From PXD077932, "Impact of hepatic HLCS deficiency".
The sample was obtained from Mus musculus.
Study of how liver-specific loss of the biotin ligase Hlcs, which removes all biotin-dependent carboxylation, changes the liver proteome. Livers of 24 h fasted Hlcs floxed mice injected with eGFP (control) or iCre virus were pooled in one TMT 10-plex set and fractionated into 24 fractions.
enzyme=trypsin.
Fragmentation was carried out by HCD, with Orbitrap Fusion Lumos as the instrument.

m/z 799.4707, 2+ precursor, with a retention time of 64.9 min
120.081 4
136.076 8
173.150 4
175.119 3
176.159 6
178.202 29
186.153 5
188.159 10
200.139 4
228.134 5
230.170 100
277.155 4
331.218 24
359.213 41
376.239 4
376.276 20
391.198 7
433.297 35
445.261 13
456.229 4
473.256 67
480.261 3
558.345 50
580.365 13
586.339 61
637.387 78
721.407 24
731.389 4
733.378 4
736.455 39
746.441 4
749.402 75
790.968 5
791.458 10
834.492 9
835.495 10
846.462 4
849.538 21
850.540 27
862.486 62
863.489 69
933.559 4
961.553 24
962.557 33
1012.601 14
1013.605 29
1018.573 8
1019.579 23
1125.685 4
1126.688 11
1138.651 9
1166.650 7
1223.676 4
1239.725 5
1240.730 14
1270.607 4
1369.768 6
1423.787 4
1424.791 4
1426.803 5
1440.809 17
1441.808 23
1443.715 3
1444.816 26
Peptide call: [TMT6plex]-ENLYLVGFGK[TMT6plex] (0.99)
PTMs: a TMT 6/10/11-plex tag on the N-terminus and a TMT 6/10/11-plex tag on K10; Molecular formula: C70[13C]8H122N14[15N]2O19; Calculated monoisotopic mass: 1596.9281 Da; Error: -0.8 ppm; Share of listed intensity explained: 66%; Bonds covered: 9 of 9; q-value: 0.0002; Order taken from the database: none
Annotated peaks: y1 (376.276), y2 (433.297), y3 (580.365), y4 (637.387), y5 (736.455), y6 (849.538), y7 (1012.601), y8 (1125.685), y9 (1239.725), b1 (359.213), b2 (473.256), b3 (586.339), b4 (749.402), b5 (862.486), b6 (961.553), b7 (1018.573), b2-NH3 (456.229), b4-H2O (731.389), a1 (331.218), a2 (445.261), a3 (558.345), a4 (721.407), a5 (834.492), a6 (933.559), internal NL-CO (200.139), internal NL (228.134), internal LY (277.155), internal NLY (391.198), immonium F (120.081), immonium Y (136.076), cleaved tag (230.170)